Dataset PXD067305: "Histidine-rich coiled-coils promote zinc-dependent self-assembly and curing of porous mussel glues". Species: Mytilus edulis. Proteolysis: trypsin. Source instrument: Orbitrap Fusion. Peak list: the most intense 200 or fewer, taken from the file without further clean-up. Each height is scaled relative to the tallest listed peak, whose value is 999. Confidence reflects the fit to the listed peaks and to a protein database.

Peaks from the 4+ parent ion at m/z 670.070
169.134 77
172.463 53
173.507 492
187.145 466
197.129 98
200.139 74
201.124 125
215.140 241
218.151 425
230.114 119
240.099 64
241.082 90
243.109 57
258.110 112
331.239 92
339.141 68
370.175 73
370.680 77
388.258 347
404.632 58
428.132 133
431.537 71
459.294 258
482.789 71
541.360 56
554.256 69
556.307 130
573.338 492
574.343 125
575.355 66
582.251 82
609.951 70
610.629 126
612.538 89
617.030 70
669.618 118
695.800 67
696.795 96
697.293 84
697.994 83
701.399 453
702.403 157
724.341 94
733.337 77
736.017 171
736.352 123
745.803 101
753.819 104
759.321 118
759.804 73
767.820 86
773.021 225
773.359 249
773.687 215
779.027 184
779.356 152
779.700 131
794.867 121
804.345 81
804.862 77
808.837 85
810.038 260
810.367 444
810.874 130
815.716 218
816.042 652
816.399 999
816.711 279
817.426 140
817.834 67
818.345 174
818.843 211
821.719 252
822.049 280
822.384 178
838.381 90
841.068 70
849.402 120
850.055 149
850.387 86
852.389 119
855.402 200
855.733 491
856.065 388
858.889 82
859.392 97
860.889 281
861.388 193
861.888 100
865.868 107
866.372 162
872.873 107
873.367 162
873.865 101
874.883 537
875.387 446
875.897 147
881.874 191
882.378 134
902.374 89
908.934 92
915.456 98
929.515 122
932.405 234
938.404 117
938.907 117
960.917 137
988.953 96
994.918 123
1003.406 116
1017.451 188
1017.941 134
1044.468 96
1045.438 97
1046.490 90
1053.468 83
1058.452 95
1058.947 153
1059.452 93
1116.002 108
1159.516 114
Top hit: unknown